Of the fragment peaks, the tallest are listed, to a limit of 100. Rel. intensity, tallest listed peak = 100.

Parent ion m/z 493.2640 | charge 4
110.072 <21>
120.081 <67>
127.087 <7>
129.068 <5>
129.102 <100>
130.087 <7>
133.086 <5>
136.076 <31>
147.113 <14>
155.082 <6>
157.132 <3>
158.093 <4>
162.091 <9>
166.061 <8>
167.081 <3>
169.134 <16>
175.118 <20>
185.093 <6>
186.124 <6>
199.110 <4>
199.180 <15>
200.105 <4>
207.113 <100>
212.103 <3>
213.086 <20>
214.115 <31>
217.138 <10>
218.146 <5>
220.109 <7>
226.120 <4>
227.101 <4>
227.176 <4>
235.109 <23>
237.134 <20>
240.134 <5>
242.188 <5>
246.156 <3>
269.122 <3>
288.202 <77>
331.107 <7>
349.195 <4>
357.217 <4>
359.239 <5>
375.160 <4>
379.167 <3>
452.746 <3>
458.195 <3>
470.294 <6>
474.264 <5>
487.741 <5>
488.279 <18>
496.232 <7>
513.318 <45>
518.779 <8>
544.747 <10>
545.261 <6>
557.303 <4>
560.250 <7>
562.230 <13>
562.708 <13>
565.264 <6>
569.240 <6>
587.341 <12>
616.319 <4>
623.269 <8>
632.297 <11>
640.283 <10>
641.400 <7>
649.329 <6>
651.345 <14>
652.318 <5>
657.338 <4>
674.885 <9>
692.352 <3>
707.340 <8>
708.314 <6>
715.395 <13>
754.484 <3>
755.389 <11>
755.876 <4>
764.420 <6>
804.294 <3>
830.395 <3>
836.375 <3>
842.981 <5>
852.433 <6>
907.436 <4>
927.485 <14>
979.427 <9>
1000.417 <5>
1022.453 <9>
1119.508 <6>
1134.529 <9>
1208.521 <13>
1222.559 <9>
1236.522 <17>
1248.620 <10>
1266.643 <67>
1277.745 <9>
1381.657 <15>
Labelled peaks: [(110.072, "immonium H"), (120.081, "immonium F"), (158.093, "y(1)-NH3"), (175.118, "y(1)"), (207.113, "a(2)"), (235.109, "b(2)"), (288.202, "y(2)"), (470.294, "int(LLKD)"), (474.264, "y(4)"), (587.341, "y(5)"), (692.352, "b(12)++"), (755.389, "y(13)++"), (1248.620, "y(11)-H2O"), (1266.643, "y(11)"), (1381.657, "y(12)")]
Sequence: SFLLKDPETSHQLADLR
Reliability: 0.99
Modified residues: none | Elemental formula: C87H140N24O28 | Precursor error: +0.0 ppm | Matched intensity: 36% | Backbone bonds with an ion: 8 of 16 | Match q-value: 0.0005 | Protein: Serine hydroxymethyltransferase, mitochondrial (SHMT2, Q3SZ20) | Residues: 470-486 | Measured neutral mass: 1969.027 Da

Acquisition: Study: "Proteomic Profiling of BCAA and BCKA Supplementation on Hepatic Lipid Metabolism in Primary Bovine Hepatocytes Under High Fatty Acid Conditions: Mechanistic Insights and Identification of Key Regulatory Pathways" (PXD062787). Sample source (organism): Bos taurus. Conditions of this sample: material: primary hepatocytes; treatment: BCAA supplementation (33% extra valine, leucine, isoleucine); medium: serum-free medium mimicking early postpartum plasma with 1 mM fatty acids; time: 72 h. The proteins were cleaved with trypsin. MS/MS acquired on Q Exactive.